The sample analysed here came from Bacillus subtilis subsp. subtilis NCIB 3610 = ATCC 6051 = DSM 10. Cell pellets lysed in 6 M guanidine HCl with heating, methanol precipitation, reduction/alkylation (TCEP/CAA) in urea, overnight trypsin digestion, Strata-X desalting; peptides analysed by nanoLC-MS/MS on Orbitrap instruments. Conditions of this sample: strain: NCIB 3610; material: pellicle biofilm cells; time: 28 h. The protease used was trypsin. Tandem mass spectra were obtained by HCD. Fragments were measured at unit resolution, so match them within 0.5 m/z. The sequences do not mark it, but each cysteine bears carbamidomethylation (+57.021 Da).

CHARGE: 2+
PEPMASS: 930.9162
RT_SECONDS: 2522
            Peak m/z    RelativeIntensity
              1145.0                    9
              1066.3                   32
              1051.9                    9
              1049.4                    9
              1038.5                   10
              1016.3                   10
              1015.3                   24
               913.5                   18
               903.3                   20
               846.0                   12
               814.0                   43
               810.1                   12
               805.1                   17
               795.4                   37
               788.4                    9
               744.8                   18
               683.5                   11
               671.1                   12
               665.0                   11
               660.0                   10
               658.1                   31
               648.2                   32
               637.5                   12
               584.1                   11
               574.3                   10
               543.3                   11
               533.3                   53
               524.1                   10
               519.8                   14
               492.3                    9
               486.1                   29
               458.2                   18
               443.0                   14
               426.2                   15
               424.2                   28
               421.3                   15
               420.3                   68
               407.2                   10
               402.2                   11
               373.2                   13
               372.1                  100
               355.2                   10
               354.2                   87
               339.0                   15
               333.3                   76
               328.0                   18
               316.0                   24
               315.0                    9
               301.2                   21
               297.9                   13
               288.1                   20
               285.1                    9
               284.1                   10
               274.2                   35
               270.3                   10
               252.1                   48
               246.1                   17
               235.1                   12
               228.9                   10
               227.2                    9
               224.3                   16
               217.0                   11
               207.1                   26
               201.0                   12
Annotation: 207.1 (a2); 217.0 (b2-H2O); 235.1 (b2); 315.0 (y2-H2O); 333.3 (y2); 354.2 (b3-H2O); 355.2 (b3-H2O isotope); 372.1 (b3); 373.2 (b3 isotope); 402.2 (y3-H2O); 420.3 (y3); 421.3 (y3 isotope); 458.2 (a4); 486.1 (b4); 533.3 (y4); 543.3 (b5); 648.2 (y5); 658.1 (b6); 660.0 (y11 2+); 795.4 (y6); 814.0 (y14 2+); 903.3 (b9); 1015.3 (y8); 1016.3 (y8 isotope); 1049.4 (b10-NH3); 1066.3 (b10)
Matches:
* AYHNGDSTGYFDISWK, confident, 99%
PTMs: none | Elemental formula: C85H113N21O27 | Precursor mass error: +3.4 ppm | Share of listed intensity explained: 58% | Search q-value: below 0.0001 | Protein's organism: Bacillus subtilis | Neutral mass: 1859.818 Da